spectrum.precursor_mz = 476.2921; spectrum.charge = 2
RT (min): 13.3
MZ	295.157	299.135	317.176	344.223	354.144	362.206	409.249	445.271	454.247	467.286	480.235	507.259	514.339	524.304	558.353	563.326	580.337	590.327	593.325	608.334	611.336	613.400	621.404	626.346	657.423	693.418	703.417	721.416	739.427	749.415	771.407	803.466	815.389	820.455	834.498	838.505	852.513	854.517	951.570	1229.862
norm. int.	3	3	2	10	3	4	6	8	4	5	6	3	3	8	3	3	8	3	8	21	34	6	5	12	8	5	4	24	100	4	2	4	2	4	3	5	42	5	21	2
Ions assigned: 524.30 = y4, 611.34 = y5, 739.43 = y6, 852.51 = y7, 657.42 = b6, 593.33 = y5-H2O, 721.42 = y6-H2O, 834.50 = y7-H2O, 803.47 = b7-NH3, 467.29 = precursor-H2O++, 951.57 = precursor, 317.18 = internal SKT, 344.22 = internal KSK, 445.27 = internal KSKT, 480.24 = internal SKTY
Call: VLKSKTYL
Estimated probability: 99%
Modified residues: none; Calculated mass: 950.5801 Da; Precursor mass error: -10.9 ppm; Intensity explained: 70%; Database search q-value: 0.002; Residues the ladder does not order: K5-T6, Y7-L8

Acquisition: Sample origin: Homo sapiens. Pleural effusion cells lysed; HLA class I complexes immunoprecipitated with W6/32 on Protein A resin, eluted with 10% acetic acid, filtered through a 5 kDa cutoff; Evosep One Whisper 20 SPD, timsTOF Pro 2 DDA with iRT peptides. Experimental condition: material: pleural effusion cells; clinical group: epithelioid malignant pleural mesothelioma; extract: HLA class I peptides (W6/32 immunoprecipitation). Digestion enzyme: none used. MS instrument: Bruker Daltonics timsTOF series.